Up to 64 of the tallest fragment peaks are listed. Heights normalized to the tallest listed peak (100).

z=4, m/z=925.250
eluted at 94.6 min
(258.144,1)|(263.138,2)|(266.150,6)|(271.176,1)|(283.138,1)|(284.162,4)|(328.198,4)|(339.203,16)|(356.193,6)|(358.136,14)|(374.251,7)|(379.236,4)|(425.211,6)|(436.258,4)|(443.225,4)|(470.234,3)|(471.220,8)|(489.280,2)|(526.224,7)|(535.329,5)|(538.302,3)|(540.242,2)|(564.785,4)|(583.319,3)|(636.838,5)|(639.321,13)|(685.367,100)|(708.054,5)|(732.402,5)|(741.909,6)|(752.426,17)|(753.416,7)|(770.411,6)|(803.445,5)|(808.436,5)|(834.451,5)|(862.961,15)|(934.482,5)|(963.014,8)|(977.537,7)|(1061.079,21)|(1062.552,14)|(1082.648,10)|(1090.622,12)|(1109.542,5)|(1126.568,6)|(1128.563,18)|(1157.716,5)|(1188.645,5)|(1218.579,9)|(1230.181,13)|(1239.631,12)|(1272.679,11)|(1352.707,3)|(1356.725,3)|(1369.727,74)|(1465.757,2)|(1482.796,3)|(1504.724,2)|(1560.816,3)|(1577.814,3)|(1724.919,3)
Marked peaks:
| m/z | ion |
|---|---|
| 685.367 | y14++ |
| 1369.727 | y14+ |
| 1061.079 | y23++ |
| 339.203 | internal-IPQ |
| 862.961 | y19++ |
| 1062.552 | y11+ |
| 358.136 | b3+ |
| 639.321 | b6-H2O+ |
| 1230.181 | y26++ |
| 1239.631 | b12+ |
| 1272.679 | y13+ |
| 471.220 | b4+ |
| 963.014 | y21++ |
| 374.251 | y3+ |
| 1126.568 | b11+ |
| 356.193 | internal-IQN |
| 266.150 | internal-PVS-H2O |
| 770.411 | b7+ |
| 741.909 | y15++ |
| 732.402 | y7+ |
| 934.482 | y9+ |
| 636.838 | y13++ |
| 535.329 | internal-PQLPV |
| 834.451 | y18++ |
| 803.445 | y8+ |
| 1109.542 | b11-NH3+ |
| 436.258 | internal-PQLP |
| 284.162 | internal-PVS |
| 379.236 | internal-AIPP |
| 443.225 | a4+ |
| 1482.796 | y15+ |
| 1577.814 | b15+ |
| 1724.919 | y19+ |
| 1560.816 | b15-NH3+ |
| 1352.707 | y14-NH3+ |
| 540.242 | b5-H2O+ |
| 489.280 | y4+ |
| 258.144 | internal-SLG |
Candidates, best first: {"NNEISVIQNGGIPQLPVSLGGGAIPPLGAMASGVDKAR": 0.90}
Mods: none
Chemical formula: C160H269N47O51S
Share of listed intensity explained: 75%
Backbone bonds with an ion: 18 of 37
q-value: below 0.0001
Source protein: Sal-like protein 3 (Sall3, Q62255)
Taxon: Mus musculus

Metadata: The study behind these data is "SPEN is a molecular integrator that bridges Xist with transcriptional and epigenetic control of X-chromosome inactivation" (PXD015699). Organism(s): Mus musculus. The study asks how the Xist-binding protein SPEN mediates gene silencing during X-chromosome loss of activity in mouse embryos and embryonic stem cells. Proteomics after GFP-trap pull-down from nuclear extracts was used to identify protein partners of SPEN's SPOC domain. Recorded for this sample: material: nuclear extract; extract: GFP-trap immunoprecipitate. Proteins were subjected to digestion with trypsin. Instrument = Q Exactive HF-X; fragmentation = HCD.